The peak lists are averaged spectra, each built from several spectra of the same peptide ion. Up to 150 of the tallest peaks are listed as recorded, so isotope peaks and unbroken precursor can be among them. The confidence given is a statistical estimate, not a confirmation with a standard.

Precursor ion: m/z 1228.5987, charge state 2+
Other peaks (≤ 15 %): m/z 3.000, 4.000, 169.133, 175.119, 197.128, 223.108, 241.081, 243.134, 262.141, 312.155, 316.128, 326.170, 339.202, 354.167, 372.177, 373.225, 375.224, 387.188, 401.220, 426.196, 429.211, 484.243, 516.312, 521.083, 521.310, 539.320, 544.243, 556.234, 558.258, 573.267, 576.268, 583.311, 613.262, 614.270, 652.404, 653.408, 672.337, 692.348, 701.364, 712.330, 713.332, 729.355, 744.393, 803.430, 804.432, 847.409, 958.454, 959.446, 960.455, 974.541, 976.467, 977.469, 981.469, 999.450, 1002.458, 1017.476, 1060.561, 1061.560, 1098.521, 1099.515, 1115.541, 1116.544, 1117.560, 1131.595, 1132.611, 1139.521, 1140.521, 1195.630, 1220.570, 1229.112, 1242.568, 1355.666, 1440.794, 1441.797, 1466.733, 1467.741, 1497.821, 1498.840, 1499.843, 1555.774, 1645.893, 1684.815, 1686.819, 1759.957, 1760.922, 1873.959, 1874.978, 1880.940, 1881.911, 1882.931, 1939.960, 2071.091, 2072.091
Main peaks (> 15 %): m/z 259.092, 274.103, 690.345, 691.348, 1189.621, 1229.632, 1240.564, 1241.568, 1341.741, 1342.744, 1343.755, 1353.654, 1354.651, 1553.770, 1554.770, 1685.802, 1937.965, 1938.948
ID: EEIFGPVMSILTYESEDEVIR
How sure: 99%
Elemental formula: C109H170N24O38S; Monoisotopic mass: 2455.1829 Da; Backbone bonds with an ion: 14 of 20; Protein's organism: Escherichia coli
Peaks accounted for:
175.119	y1
241.081	b2-H2O
259.092	b2
354.167	b3-H2O
372.177	b3
401.220	internal-FGPV
516.312	y4
558.258	b5-H2O
576.268	b5
847.409	y7
958.454	y8-H2O
959.446	y8-NH3
960.455	y8-NH3 iso1
976.467	y8
977.469	y8 iso1
1139.521	y9
1140.521	y9 iso1
1240.564	y10
1241.568	y10 iso1
1242.568	y10 iso2
1353.654	y11
1354.651	y11 iso1
1355.666	y11 iso2
1466.733	y12
1467.741	y12 iso1
1553.770	y13
1554.770	y13 iso1
1555.774	y13 iso2
1684.815	y14
1685.802	y14 iso1
1686.819	y14 iso2
1880.940	y16
1937.965	y17
1938.948	y17 iso1
1939.960	y17 iso2

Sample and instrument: Sample organism: Escherichia coli. Fragmented by HCD.